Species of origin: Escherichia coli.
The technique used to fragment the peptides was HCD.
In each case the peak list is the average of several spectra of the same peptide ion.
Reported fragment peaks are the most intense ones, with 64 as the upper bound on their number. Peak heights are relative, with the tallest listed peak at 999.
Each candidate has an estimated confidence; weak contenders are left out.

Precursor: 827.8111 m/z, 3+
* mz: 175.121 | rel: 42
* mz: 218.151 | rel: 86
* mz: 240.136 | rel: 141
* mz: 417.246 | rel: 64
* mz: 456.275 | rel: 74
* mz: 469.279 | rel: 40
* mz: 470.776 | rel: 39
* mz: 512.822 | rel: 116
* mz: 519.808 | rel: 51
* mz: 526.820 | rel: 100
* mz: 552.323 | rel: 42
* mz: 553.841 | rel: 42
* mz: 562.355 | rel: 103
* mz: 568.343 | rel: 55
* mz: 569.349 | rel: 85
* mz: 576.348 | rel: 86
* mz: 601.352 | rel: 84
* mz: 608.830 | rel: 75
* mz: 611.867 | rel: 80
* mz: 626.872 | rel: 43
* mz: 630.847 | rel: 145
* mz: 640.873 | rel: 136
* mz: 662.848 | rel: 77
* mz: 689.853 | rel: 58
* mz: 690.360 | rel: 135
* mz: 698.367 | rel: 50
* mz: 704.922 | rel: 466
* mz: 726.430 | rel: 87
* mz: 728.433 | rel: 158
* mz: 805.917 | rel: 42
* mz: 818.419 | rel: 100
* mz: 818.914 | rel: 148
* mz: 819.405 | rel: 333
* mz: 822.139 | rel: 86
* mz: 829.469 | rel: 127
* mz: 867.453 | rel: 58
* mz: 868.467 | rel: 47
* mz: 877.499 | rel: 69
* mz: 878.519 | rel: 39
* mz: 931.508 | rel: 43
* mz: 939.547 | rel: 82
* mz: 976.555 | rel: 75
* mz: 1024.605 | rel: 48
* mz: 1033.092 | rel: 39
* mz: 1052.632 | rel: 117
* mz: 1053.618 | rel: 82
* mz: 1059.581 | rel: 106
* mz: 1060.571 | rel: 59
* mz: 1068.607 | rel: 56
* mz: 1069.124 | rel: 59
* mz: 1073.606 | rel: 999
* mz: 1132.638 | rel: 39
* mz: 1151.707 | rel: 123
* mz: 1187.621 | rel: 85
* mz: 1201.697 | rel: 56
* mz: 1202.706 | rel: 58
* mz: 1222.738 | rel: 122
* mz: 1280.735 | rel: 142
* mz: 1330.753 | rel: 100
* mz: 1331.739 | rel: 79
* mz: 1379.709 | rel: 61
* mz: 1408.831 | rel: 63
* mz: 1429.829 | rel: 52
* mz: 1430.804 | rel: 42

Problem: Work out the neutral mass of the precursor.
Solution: M = (m/z − 1.00728) × 3 = 2480.411 Da.

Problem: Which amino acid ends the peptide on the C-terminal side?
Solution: It is lysine (K).

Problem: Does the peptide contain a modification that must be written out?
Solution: No modifications to list.

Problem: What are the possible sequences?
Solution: {"RALEAGKNVLVEKPFTPTLAQAK": "99%"}

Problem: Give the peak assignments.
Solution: 218.151 [y2+], 417.246 [y4+], 526.820 [b10++], 576.348 [b11++], 601.352 [y11++], 640.873 [b12++], 704.922 [b13++], 726.430 [b7+], 728.433 [y7+], 822.139 [precursor-NH3+++], 829.469 [y8+], 877.499 [b16++], 878.519 [y16++], 939.547 [b9+], 976.555 [y9+], 1024.605 [b19-NH3++], 1033.092 [b19++], 1052.632 [b10+], 1053.618 [b10+ M+1], 1059.581 [b20-H2O++], 1068.607 [b20++], 1069.124 [b20++ M+1], 1073.606 [y10+], 1132.638 [b21++], 1151.707 [b11+], 1201.697 [y11+], 1202.706 [y11+ M+1], 1280.735 [b12+], 1330.753 [y12+], 1331.739 [y12+ M+1], 1408.831 [b13+], 1429.829 [y13+]

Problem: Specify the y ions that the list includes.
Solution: y2, y4, y7, y8, y9, y10, y11, y12, y13 and y16.

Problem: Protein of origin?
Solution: Uncharacterized oxidoreductase YhhX (yhhX, P46853), residues 84 to 106.

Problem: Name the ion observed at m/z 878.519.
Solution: The ion y16++ gives the peak at m/z 878.519; it corresponds to the last 16 residues (NVLVEKPFTPTLAQAK), charge 2+.